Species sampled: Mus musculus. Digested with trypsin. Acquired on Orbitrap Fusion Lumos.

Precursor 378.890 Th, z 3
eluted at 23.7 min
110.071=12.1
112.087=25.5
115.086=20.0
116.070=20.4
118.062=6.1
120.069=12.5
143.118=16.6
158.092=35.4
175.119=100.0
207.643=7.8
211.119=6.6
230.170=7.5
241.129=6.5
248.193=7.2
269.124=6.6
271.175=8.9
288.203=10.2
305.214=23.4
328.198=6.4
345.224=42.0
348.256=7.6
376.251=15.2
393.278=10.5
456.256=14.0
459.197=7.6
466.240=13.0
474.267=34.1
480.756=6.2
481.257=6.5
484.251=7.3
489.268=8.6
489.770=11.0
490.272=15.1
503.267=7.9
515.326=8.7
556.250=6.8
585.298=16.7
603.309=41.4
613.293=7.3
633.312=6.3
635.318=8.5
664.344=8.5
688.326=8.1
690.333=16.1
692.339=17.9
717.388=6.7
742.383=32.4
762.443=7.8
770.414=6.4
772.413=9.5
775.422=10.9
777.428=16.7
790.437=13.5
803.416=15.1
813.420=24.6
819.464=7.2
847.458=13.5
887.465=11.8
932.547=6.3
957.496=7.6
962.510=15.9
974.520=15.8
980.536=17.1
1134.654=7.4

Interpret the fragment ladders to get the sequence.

With a charge of 3+, the precursor at m/z 378.890 amounts to 1133.648 Da as a neutral molecule.

y-ion ladder, read starting at the C-terminus, from H2O plus a proton (19.018):
y1 175.119: +156.101 = R
y2 288.203: +113.084 = L/I
y3 345.224: +57.021 = G
y4 474.267: +129.043 = E
y5 603.309: +129.042 = E
From: last y ion; to: whole peptide (MH+); difference: 531.35 = a gap that could be A + R, or L/I + N, or Q + V, after taking off the terminal +304.21

b ladder, read from the N-terminal end, beginning with a proton (1.007):
b1 376.251: +375.244 = A with the terminal +304.21
b? 790.437: +414.186 = an unassigned stretch
b? 847.458: +57.021 = G
From: last b ion; to: whole peptide (MH+ - H2O); difference: 269.19 = a gap that could be L/I + R

From b 376.251, y 603.309 and the neutral mass: 156.10 = R

The spectrum matches [TMTpro]-AREEGIR, whose calculated mass is 1133.648 Da. Caveat: nothing in these steps tells L from I.

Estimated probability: 90%
Runners-up: [TMTpro]-AREEGLR (5%)
Matched peaks, assuming the first:
  112.087 immonium R-NH3
  158.092 y1-NH3
  175.119 y1
  271.175 y2-NH3
  288.203 y2
  305.214 whole tag
  328.198 y3-NH3
  345.224 y3
  348.256 a1
  376.251 b1
  456.256 y4-H2O
  474.267 y4
  515.326 b2-NH3
  585.298 y5-H2O
  603.309 y5
  742.383 y6-NH3
  762.443 a4
  790.437 b4
  819.464 a5
  847.458 b5
  1134.654 precursor